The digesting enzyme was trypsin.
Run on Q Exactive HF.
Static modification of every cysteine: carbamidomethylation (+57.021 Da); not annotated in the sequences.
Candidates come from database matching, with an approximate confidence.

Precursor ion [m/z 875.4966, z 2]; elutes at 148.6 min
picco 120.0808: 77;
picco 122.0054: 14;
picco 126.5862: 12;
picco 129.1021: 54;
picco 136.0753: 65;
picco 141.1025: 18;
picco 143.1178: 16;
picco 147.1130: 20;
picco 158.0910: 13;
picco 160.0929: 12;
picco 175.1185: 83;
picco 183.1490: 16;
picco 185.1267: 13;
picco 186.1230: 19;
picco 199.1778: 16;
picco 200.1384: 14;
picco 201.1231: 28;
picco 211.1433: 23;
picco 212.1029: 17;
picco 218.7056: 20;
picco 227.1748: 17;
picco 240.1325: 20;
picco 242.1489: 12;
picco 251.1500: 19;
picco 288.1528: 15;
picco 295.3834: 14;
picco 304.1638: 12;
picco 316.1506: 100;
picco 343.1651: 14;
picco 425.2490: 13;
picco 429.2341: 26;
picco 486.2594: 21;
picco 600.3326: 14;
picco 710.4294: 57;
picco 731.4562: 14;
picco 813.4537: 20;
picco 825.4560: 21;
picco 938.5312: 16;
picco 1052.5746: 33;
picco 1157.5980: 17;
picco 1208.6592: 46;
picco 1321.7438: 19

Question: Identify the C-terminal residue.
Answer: R, that is, arginine.

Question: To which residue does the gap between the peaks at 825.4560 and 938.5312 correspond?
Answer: The peaks are 113.0752 apart, matching leucine or isoleucine (L/I) with residue mass 113.0841.

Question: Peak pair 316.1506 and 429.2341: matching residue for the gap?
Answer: Here the gap is 113.0835, a match for leucine or isoleucine (L/I) with its residue mass of 113.0841.

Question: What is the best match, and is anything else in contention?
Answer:
1. SDILLGVNIDHIATLR	98%

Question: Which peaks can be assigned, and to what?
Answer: y1 = 175.1185 | y6 = 710.4294 | y7 = 825.4560 | y8 = 938.5312 | y9 = 1052.5746 | y11 = 1208.6592 | y12 = 1321.7438 | b3 = 316.1506 | b4 = 429.2341 | y1-17 = 158.0910 | a3 = 288.1528

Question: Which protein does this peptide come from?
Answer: Pyridoxine 5'-phosphate synthase (pdxJ, B4F044, Proteus mirabilis), residues 2 to 17.